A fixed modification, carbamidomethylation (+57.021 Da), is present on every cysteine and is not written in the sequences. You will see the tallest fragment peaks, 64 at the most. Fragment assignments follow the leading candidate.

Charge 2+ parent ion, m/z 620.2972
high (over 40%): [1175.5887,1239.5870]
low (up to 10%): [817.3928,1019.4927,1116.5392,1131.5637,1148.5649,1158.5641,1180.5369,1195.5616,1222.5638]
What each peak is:
mz,ion
817.3928,b8
1019.4927,y10-CH4SO
1239.5870,precursor
Ranking:
* RPGSGFTNTM(ox)R	unlikely

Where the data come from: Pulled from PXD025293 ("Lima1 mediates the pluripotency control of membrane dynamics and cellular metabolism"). Sample from Mus musculus. Sample conditions: treatment: proximity-dependent biotinylation of Lima1 interactors; extract: anti-biotin antibody enrichment of biotinylated peptides. Protein digestion was performed with trypsin. These spectra were measured on timsTOF Pro. These are deconvoluted peaks, so an ion of higher charge, the precursor included, can appear at its 1+ m/z.